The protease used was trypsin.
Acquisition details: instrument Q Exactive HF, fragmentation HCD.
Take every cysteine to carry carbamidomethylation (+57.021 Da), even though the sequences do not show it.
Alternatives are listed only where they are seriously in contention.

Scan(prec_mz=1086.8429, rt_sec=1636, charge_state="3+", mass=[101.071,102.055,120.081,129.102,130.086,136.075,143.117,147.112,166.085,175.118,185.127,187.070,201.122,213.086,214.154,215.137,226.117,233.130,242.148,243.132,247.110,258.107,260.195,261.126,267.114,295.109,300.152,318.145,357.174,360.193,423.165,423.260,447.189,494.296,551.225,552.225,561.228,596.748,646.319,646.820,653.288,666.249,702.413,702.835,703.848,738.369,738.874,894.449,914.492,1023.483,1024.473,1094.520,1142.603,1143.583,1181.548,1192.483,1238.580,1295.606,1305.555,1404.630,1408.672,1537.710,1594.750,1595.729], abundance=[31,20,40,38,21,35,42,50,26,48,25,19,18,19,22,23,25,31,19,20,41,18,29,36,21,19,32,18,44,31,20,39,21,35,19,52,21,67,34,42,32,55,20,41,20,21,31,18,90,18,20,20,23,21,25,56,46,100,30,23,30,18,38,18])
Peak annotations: 101.071 Q immonium | 102.055 E immonium | 120.081 F immonium | 129.102 y_1-H2O | 130.086 y_1-NH3 | 136.075 Y immonium | 147.112 y_1 | 260.195 y_2 | 267.114 a_2 | 295.109 b_2 | 300.152 int IGE | 318.145 int M[Oxidation]IG | 357.174 int GEIG | 360.193 int IVM[Oxidation] | 423.165 b_3 | 423.260 y_3 | 447.189 int M[Oxidation]IGE | 494.296 y_4 | 551.225 b_4 | 666.249 b_5 | 894.449 y_8 | 1023.483 y_9 | 1094.520 y_10 | 1181.548 y_11 | 1192.483 b_10 | 1238.580 y_12 | 1295.606 y_13 | 1305.555 b_11 | 1404.630 b_12 | 1408.672 y_14 | 1537.710 y_15 | 1594.750 y_16
Suggested sequence: M[Oxidation]FQQDPQTEAIVM[Oxidation]IGEIGGSAEEEAAAYIK (prob. 99%)
Modifications: oxidation on M1 and oxidation on M13
Theoretical neutral mass: 3257.5108 Da
Neutral mass: 3257.507 Da
Order not shown by the fragments: M1-F2, P6-A10, M13-I14, E23-A26